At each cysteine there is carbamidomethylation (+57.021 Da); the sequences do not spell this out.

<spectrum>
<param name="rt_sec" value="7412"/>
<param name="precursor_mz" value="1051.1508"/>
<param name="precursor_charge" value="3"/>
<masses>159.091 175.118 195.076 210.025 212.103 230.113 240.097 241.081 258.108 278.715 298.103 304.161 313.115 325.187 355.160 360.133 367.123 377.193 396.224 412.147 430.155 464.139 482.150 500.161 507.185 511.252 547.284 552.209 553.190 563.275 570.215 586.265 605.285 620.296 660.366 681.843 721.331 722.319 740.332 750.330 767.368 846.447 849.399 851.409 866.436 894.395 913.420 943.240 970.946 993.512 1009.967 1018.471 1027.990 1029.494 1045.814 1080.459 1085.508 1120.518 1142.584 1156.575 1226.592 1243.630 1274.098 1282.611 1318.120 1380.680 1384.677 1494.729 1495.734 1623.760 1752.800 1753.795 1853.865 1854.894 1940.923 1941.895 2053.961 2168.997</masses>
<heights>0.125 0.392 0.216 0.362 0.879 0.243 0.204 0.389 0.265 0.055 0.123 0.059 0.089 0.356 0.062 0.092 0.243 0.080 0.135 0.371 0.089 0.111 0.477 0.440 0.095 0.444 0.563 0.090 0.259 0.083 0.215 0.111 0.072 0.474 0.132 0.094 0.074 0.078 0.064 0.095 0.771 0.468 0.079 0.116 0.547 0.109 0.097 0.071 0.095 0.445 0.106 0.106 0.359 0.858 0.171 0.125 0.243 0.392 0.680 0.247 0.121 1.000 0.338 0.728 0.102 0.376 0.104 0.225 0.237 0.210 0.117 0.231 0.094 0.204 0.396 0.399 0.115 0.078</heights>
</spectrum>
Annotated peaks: 159.09 -> imm(W), 175.12 -> y1, 212.10 -> int PN, 230.11 -> a2, 240.10 -> b2-H2O, 241.08 -> b2-NH3, 258.11 -> b2, 298.10 -> b3-NH3, 325.19 -> int PNI, 377.19 -> y3, 396.22 -> int APNI, 412.15 -> b4-H2O, 430.16 -> b4, 500.16 -> b5-NH3, 511.25 -> int PNIAD, 563.28 -> y4, 570.22 -> b6-H2O, 620.30 -> y5, 681.84 -> y11-H2O++, 750.33 -> y6-NH3, 767.37 -> y6, 849.40 -> y7-NH3, 866.44 -> y7, 894.40 -> b9-H2O, 970.95 -> y16++, 1018.47 -> y17-H2O++, 1029.49 -> y8, 1080.46 -> b11-H2O, 1120.52 -> y19++, 1142.58 -> y9, 1226.59 -> y10-NH3, 1243.63 -> y10, 1274.10 -> y22-NH3++, 1282.61 -> y22++, 1318.12 -> y23++, 1380.68 -> y11, 1494.73 -> y12, 1495.73 -> y12 13C, 1623.76 -> y13, 1752.80 -> y14, 1753.80 -> y14 13C, 1853.87 -> y15, 1940.92 -> y16, 2053.96 -> y17, 2169.00 -> y18
Potential peptides:
- QEGDSAPNIADLSTEENHTLYVFGWMAR (secure)
Molecular formula: C137H203N37O47S
Monoisotopic mass: 3150.4353 Da
Precursor error: -1.5 ppm
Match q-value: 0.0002
Protein's organism: Salmo salar
Peptide ends: one end was not made by the enzyme

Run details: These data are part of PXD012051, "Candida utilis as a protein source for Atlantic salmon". The sample comes from Salmo salar. Experimental condition: material: blood plasma. enzyme=trypsin. Mass spectrometer: Q Exactive.